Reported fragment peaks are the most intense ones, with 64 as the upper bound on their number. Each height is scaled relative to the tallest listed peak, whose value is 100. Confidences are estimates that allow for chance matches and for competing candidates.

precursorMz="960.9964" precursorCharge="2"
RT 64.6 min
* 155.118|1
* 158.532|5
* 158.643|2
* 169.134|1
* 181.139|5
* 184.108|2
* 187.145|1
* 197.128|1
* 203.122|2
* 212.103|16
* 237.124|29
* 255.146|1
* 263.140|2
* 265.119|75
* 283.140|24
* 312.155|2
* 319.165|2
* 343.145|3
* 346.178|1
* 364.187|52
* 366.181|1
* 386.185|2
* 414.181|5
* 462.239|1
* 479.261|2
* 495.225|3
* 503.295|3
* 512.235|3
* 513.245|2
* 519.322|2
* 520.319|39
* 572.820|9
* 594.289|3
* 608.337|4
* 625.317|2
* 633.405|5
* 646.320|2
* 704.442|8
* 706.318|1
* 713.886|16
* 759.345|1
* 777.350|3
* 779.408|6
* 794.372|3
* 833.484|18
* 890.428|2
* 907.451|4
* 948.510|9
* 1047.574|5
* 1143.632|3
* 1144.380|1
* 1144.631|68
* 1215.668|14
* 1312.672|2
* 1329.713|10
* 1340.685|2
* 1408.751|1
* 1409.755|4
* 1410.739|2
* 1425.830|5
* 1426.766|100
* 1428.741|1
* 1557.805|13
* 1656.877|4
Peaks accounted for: 1426.766 (y13), 265.119 (b2), 1144.631 (y10), 364.187 (b3), 520.319 (y4), 237.124 (a2), 283.140 (int PNA), 833.484 (y7), 212.103 (int PN), 713.886 (y13++), 1215.668 (y11), 1557.805 (y14), 1329.713 (y12), 948.510 (y8), 572.820 (y10++), 704.442 (y6), 779.408 (y14++), 414.181 (int MPNA), 181.139 (y1), 1047.574 (y9), 633.405 (y5), 608.337 (y11++), 1656.877 (y15), 503.295 (y4-NH3), 343.145 (int MPN), 512.235 (int PVDEA), 495.225 (b4), 594.289 (int PNAPVD), 625.317 (int PVDEAI), 479.261 (int PNAPV), 184.108 (int PN-CO), 312.155 (int PVD), 263.140 (int YV), 169.134 (int PV-CO), 706.318 (b6), 346.178 (b3-H2O), 759.345 (b7-H2O), 1408.751 (y13-H2O), 197.128 (int PV)
Plausible peptides:
1. TYVMPNAPVDEAIPLER[Label:13C(6)] (prob. 99%)
Modifications: a heavy SILAC label on R17
Chemical formula: C79[13C]6H135N21O27S
Intensity explained: 91%
Bonds covered: 13 of 16
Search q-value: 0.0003
Protein match: Endonuclease G, mitochondrial (ENDOG, Q14249)
Protein positions: 246-262
Species: Homo sapiens
Neutral mass: 1919.978 Da

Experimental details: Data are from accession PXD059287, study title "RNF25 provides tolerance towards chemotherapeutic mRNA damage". The sample under study is from Homo sapiens. Experimental condition: strain: HAP1; material: cells; dose: 5 µM; time: 4 hours; extract: diGly (ubiquitin remnant) peptide enrichment. Digested with trypsin. Mass spectrometer Q Exactive Plus, fragmentation HCD.